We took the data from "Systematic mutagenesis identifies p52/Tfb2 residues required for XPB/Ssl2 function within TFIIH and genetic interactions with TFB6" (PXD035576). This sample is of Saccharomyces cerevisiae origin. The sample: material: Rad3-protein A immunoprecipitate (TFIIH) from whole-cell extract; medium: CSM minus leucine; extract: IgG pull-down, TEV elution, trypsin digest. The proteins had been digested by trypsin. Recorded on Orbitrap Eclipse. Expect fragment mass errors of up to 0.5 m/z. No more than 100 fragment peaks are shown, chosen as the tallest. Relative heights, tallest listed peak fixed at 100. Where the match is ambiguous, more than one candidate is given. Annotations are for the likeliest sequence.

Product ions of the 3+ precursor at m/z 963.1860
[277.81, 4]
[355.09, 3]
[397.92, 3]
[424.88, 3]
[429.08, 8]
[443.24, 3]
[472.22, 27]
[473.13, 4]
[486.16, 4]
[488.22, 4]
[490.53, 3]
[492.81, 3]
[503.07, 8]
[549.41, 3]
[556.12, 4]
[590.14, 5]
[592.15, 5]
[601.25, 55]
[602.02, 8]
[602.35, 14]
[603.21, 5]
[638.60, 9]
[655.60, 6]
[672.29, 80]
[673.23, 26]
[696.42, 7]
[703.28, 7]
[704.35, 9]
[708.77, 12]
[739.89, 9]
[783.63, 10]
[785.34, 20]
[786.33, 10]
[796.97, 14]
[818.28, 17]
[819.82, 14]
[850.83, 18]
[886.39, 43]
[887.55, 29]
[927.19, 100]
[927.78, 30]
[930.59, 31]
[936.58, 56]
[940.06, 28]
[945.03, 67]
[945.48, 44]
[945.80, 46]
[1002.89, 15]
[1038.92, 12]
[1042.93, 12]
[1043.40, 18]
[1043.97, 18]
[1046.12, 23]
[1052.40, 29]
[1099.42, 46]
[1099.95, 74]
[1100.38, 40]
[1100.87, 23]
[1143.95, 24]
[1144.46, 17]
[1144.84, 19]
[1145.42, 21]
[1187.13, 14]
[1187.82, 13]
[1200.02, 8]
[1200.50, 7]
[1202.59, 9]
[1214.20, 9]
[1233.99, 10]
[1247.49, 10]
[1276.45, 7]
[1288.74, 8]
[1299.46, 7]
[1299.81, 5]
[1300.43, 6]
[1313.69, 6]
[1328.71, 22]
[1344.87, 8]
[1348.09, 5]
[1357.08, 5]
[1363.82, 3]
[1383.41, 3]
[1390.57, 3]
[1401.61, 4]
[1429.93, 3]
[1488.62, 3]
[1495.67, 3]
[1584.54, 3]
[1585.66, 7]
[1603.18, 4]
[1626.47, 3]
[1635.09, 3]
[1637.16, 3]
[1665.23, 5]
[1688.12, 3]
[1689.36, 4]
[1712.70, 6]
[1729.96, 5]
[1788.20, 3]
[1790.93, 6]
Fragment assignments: y4 (472.22), y5 +E (601.25), y6 +A (672.29), y7 +I (785.34), y8 +T (886.39), y13 (1488.62), b6 (703.28), b11 (1200.50), b12 +Q (1328.71), b19^2 (1052.40), b21^2 +IA (1143.95), b24^2 +EPI (1313.69), b25^2 +S (1357.08), b19-18^2 (1042.93), b20-18^2 (1099.42), b22-18^2 or b22-17^2 (1200.02), y4 isotope (473.13), y6 isotope (673.23), y7 isotope (786.33), y8 isotope (887.55)
Potential peptides: {"IILESFSPLAEQAQDFLVTIAEPISR": 0.98}
Mods: none
Chemical formula: C132H211N31O41
Theoretical neutral mass: 2886.5379 Da
Bond coverage: 11 of 25
From protein: General transcription and DNA repair factor IIH helicase/translocase subunit XPB/SSL2 (SSL2, Q00578)
Protein positions: 141-166
Species: Saccharomyces cerevisiae